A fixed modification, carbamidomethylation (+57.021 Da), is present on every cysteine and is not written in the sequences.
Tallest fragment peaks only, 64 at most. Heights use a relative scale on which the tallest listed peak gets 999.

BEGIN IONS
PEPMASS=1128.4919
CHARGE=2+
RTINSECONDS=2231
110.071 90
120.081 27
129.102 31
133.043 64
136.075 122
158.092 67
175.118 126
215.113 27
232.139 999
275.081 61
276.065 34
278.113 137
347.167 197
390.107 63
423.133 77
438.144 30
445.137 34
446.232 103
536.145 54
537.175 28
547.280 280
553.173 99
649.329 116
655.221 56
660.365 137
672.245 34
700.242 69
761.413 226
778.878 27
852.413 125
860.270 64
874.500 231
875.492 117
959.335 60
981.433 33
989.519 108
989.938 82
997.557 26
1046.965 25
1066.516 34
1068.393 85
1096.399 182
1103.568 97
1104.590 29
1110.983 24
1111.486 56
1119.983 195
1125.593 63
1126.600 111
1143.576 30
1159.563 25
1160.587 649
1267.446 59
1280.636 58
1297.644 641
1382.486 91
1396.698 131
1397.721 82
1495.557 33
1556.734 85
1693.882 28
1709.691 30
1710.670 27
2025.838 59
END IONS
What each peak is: y1 (175.118), y2 (232.139), y3 (347.167), y4 (446.232), y5 (547.280), y6 (660.365), y7 (761.413), y8 (874.500), y9 (989.519), y10 (1103.568), y11 (1160.587), y12 (1297.644), y12++ (649.329), y13 (1396.698), y14 (1556.734), y14++ (778.878), y15++ (852.413), y17++ (989.938), y18++ (1046.965), b2 (278.113), b3 (438.144), b4 (553.173), b5 (700.242), b6 (860.270), b7 (959.335), b8 (1096.399), b10 (1267.446), b11 (1382.486), b12 (1495.557), b14 (1709.691), y1-NH3 (158.092), y2-NH3 (215.113), y11-NH3 (1143.576), y12-NH3 (1280.636), y17-NH3++ (981.433), b4-NH3 (536.145), a5 (672.245), a8 (1068.393), precursor-NH3++ (1119.983), int NC (275.081), int CD (276.065), int NCD (390.107), int CDF (423.133), int NCDF (537.175), H immonium (110.071), F immonium (120.081), C(cam) immonium (133.043), Y immonium (136.075)
Top hit: YNCDFCVHGNDITLTVDGR
Assignment confidence: confident
Modifications: only the fixed ones | Molecular formula: C94H142N28O33S2 | Precursor mass error: -1.9 ppm | Explained intensity: 89% | Backbone bonds with an ion: 18 of 18 | Source protein: Ethanolamine-phosphate cytidylyltransferase (PCYT2, Q99447) | Residues: 105-123 | Taxon: Homo sapiens

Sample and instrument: Sample: Homo sapiens. Fragmentation technique: HCD.